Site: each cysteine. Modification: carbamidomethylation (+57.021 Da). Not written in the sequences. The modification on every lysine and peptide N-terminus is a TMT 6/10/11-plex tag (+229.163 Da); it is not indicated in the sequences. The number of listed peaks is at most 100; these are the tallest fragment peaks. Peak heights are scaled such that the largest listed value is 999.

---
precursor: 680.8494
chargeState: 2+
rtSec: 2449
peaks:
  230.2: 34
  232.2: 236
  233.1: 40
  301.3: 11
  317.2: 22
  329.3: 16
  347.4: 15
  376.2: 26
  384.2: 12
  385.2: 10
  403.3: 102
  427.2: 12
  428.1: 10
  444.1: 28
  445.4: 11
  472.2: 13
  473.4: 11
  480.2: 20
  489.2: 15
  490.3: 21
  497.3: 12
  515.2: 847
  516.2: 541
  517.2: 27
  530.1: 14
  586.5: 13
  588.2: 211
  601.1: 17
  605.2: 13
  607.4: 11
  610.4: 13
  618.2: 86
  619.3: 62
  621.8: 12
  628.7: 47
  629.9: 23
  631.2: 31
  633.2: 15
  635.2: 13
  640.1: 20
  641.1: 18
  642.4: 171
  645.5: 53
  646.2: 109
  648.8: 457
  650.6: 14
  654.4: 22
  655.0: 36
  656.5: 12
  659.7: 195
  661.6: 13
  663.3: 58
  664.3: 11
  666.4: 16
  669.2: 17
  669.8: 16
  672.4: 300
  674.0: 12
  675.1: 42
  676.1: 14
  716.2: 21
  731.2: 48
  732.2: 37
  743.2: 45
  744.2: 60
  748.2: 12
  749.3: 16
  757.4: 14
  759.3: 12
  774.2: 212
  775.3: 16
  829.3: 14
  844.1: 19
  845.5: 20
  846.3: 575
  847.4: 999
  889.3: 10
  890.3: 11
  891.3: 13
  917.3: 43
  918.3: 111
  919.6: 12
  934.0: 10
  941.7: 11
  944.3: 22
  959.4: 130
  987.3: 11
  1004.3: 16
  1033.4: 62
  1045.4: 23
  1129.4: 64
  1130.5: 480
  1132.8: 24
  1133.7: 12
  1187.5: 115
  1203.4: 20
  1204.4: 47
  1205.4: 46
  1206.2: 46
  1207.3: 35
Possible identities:
1. STAEIDAPDGR | firm, 99%
Error: +0.7 ppm
Source protein: Dapper homolog 3 (Dact3, Q0PHV7)
Location: 456-466
Species: Mus musculus
Annotation:
| m/z | ion |
|---|---|
| 232.2 | y2 |
| 317.2 | b1 |
| 444.1 | y4 |
| 515.2 | y5 |
| 618.2 | b4 |
| 731.2 | b5 |
| 743.2 | y7 |
| 846.3 | b6 |
| 917.3 | b7 |
| 1129.4 | b9 |

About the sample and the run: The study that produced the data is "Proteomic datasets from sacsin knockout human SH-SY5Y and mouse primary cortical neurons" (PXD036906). Taxon: Mus musculus. Proteins were proteolysed with trypsin. Precursor fragmentation: CID. Low-resolution MS/MS; allow 0.5 m/z on fragment masses.